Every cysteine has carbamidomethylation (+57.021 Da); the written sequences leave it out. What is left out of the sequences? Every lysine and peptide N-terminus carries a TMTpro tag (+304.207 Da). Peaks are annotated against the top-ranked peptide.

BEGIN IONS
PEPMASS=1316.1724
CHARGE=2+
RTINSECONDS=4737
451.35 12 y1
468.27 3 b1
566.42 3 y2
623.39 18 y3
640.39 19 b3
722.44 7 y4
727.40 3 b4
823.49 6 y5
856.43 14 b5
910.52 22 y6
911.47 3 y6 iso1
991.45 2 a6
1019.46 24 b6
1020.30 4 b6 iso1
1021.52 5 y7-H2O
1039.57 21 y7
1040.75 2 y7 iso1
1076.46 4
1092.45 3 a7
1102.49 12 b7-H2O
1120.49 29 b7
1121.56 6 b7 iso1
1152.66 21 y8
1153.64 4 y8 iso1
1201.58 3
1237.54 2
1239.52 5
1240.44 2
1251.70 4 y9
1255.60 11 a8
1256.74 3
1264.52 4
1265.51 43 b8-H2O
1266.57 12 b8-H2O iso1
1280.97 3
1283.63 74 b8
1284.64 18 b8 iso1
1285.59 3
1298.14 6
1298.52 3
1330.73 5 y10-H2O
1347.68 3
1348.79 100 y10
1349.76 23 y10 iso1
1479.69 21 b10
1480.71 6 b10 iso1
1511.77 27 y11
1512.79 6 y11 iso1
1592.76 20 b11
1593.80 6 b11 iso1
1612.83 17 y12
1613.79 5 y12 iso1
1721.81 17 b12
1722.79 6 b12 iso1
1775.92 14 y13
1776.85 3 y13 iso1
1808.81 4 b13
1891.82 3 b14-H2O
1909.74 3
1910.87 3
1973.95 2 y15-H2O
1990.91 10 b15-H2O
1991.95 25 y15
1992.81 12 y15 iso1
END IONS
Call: YGDSEYTYPVIESTVGDK (99%)
Formula: C106[13C]14H181N21[15N]4O40 | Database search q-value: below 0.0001 | Protein: Citrate synthase (KY5_2891c, A0A291Q874) | Organism: Streptomyces formicae | Order taken from the database: G2-D3

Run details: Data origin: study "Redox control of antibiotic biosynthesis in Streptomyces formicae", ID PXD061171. Sample origin: Streptomyces formicae. Sample conditions: material: whole-cell biomass; medium: SFM agar; time: 5 days growth. Protein digestion was performed with trypsin. Mass spectrometer Orbitrap Eclipse, fragmentation CID. Low-resolution MS/MS; allow 0.5 m/z on fragment masses.